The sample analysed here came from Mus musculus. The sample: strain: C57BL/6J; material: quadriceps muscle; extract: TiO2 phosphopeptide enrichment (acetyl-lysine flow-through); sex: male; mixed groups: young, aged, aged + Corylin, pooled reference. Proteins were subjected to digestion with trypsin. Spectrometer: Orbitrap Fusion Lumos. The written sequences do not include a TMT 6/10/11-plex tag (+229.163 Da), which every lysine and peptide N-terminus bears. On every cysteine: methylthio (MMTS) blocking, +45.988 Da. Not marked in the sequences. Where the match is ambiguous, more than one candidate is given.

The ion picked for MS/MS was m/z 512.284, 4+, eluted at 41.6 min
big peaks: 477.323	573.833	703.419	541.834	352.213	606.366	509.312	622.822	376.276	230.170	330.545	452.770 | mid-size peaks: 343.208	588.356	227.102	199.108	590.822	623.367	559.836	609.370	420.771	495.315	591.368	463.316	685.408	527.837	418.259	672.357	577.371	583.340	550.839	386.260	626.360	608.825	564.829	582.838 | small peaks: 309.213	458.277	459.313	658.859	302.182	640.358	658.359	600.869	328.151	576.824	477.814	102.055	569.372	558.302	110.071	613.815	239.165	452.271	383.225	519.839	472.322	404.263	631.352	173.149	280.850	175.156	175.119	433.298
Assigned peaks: 376.276 = y1, 477.323 = y2, 239.165 = y2²⁺, 606.366 = y3, 703.419 = y4, 352.213 = y4²⁺, 418.259 = b3²⁺, 558.302 = b5²⁺, 622.822 = b6²⁺, 672.357 = b7²⁺, 459.313 = y2-H2O, 588.356 = y3-H2O, 685.408 = y4-H2O, 343.208 = y4-H2O²⁺, 452.770 = b4-H3PO4²⁺, 509.312 = b5-H3PO4²⁺, 573.833 = b6-H3PO4²⁺, 613.815 = b6-H2O²⁺, 623.367 = b7-H3PO4²⁺, 199.108 = internal-PE-CO, 227.102 = internal-PE, 328.151 = internal-PET, 102.055 = imm E, 230.170 = whole tag
Matches:
1. TM[+15.9949]KS[+79.9663]IEVPETK | medium, 80%
2. T[+79.9663]M[+15.9949]KSIEVPETK | very low, 15%
The site of the modification is ambiguous.
From protein: Titin (Ttn, A2ASS6); Organism: Mus musculus